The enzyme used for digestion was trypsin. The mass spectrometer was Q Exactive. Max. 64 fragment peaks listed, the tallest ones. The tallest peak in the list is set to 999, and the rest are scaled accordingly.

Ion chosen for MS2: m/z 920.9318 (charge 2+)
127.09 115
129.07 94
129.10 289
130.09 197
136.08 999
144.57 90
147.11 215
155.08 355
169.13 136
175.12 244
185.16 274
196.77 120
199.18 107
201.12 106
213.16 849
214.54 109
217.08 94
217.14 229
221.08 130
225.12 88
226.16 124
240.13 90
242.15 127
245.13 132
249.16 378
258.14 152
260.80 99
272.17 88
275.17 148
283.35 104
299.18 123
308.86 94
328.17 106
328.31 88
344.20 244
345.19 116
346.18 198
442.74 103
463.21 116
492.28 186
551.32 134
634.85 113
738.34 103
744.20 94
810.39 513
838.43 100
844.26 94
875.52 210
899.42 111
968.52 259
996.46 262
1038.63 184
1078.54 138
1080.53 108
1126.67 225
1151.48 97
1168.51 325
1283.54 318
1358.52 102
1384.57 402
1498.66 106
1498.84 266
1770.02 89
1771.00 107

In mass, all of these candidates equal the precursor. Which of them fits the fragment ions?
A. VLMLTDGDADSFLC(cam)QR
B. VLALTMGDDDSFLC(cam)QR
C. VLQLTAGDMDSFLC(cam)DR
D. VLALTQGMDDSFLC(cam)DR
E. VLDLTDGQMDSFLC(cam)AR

A, peptide VLMLTDGDADSFLC(cam)QR.

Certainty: 99%
Explained peaks: y_1 (175.12) | a_2 (185.16) | b_2 (213.16) | int(MLT-H2O) (328.17) | b_3 (344.20) | int(MLT) (346.18) | y_3 (463.21) | y_6 (810.39) | y_8 (996.46) | y_10-NH3 (1151.48) | y_10 (1168.51) | y_11 (1283.54) | y_12 (1384.57)